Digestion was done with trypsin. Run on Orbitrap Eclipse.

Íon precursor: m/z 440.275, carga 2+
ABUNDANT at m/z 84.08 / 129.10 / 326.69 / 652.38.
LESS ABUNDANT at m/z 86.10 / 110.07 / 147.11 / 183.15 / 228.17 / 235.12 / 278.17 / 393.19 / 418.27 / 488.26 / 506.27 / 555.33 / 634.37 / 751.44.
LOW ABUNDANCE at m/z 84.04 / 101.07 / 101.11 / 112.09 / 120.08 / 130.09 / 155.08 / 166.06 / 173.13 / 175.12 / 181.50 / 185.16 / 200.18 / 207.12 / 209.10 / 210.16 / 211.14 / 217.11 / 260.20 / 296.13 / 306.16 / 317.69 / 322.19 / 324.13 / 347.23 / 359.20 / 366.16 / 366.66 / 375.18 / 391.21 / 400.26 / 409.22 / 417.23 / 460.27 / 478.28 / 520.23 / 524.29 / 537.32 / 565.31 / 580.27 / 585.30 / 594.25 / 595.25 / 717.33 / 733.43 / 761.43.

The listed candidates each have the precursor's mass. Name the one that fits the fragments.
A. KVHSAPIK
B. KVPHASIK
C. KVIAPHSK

The answer is B, KVPHASIK.

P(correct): 0.99
Labelled peaks: 84.08 is imm K-17 | 86.10 is imm L/I | 101.11 is a(1) | 110.07 is imm H | 129.10 is y(1)-18 | 130.09 is y(1)-17 | 147.11 is y(1) | 200.18 is a(2) | 207.12 is int(PH-28) | 209.10 is int(HA) | 210.16 is b(2)-18 | 211.14 is b(2)-17 | 228.17 is b(2) | 235.12 is int(PH) | 260.20 is y(2) | 278.17 is y(5)^2 | 296.13 is int(HAS) | 306.16 is int(PHA) | 317.69 is y(6)-18^2 | 326.69 is y(6)^2 | 347.23 is y(3) | 393.19 is int(PHAS) | 400.26 is y(4)-18 | 409.22 is int(HASI) | 418.27 is y(4) | 506.27 is int(PHASI) | 537.32 is y(5)-18 | 555.33 is y(5) | 634.37 is y(6)-18 | 652.38 is y(6) | 733.43 is b(7) | 751.44 is y(7)